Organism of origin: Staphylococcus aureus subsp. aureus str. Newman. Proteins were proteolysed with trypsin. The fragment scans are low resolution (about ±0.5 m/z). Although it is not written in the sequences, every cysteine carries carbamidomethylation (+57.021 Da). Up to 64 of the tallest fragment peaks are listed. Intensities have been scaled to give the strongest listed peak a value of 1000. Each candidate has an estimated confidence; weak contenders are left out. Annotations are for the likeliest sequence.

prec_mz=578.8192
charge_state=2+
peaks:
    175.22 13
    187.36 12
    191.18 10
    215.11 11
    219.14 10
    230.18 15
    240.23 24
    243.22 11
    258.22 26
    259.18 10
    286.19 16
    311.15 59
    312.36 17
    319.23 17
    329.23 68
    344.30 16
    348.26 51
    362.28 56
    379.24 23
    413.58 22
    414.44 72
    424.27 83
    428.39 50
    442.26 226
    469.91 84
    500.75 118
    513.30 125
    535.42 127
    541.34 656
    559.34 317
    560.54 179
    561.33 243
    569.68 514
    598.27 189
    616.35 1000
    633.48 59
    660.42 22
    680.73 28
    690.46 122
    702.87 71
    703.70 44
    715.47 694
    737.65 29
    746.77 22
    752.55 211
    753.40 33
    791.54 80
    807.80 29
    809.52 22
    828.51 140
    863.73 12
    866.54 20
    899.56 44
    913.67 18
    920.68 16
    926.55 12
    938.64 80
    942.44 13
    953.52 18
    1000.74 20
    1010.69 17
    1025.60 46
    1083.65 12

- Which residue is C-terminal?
  K, that is, lysine.

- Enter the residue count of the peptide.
  It has 13 residues.

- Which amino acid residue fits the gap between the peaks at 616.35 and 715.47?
  Difference 99.12, in line with valine (V) (residue mass 99.07).

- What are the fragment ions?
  [(348.26, "y4"), (559.34, "y6 +PN"), (616.35, "y7 +G"), (715.47, "y8 +V"), (828.51, "y9 +I"), (899.56, "y10 +A"), (500.75, "y11²⁺ +T"), (258.22, "b3 +GVT"), (329.23, "b4 +A"), (442.26, "b5 +I"), (541.34, "b6 +V"), (809.52, "b9 +GPN"), (866.54, "b10 +G"), (953.52, "b11 +S"), (240.23, "b3-H2O"), (311.15, "b4-H2O"), (424.27, "b5-H2O"), (791.54, "b9-H2O"), (414.44, "a5"), (513.30, "a6"), (598.27, "b7 or y7-H2O"), (569.68, "prec-H2O²⁺")]

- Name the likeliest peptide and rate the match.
  GVTAIVGPNGSGK [confident, 99%]

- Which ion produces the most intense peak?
  m/z 616.35 is labelled y7, which refers to the last 7 residues (GPNGSGK), charge 1+.

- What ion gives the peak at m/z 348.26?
  mz=348.26; ion=y4; description=the last 4 residues (GSGK), charge 1+

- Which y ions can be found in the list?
  y4, y6, y7, y8, y9, y10 and y11.

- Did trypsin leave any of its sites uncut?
  It has none.